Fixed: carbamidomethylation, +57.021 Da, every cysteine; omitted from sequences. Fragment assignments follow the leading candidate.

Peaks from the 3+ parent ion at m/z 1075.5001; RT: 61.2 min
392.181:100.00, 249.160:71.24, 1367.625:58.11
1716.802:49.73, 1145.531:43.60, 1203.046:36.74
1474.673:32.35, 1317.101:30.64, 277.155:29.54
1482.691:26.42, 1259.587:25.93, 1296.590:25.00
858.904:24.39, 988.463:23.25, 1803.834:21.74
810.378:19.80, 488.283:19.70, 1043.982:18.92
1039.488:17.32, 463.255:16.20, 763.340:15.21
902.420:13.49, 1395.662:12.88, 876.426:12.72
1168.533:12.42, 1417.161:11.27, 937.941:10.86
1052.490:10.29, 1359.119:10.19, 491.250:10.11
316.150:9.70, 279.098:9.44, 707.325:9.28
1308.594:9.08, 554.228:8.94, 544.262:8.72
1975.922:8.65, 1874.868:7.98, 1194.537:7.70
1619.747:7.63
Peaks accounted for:
* 249.160 = a2
* 277.155 = b2
* 279.098 = YD internal
* 316.150 = DVT internal
* 392.181 = b3
* 463.255 = a4
* 488.283 = y4
* 491.250 = b4
* 707.325 = b6
* 763.340 = y6
* 810.378 = y13++
* 858.904 = y14++
* 876.426 = y7
* 902.420 = y15++
* 937.941 = y16++
* 988.463 = y17++
* 1039.488 = y8
* 1043.982 = y18-NH3++
* 1052.490 = y18++
* 1145.531 = y19++
* 1168.533 = y9
* 1194.537 = y20-NH3++
* 1203.046 = y20++
* 1259.587 = y21++
* 1296.590 = y10
* 1308.594 = y22-NH3++
* 1317.101 = y22++
* 1359.119 = y23-NH3++
* 1367.625 = y23++
* 1395.662 = y11
* 1417.161 = y24++
* 1474.673 = y25++
* 1482.691 = y12
* 1619.747 = y13
* 1716.802 = y14
* 1803.834 = y15
* 1874.868 = y16
* 1975.922 = y17
Proposed sequence: LYDVTDLDWQTASPHSVQEYLCDELAR [99%]
Elemental formula: C141H210N36O49S
Theoretical neutral mass: 3223.4768 Da
Precursor mass error: +0.5 ppm
Bond coverage: 21 of 26
Taxon: Synechocystis sp.
Neutral mass: 3223.478 Da
Residues whose order the peaks leave open: L1-Y2, C22-D23, E24-R27

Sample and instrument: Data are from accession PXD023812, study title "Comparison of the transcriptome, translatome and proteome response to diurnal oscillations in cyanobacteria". Sample organism: Synechocystis sp. PCC 6803 substr. GT-I. The proteins were cleaved with trypsin. Spectra were recorded on Q Exactive HF using HCD fragmentation.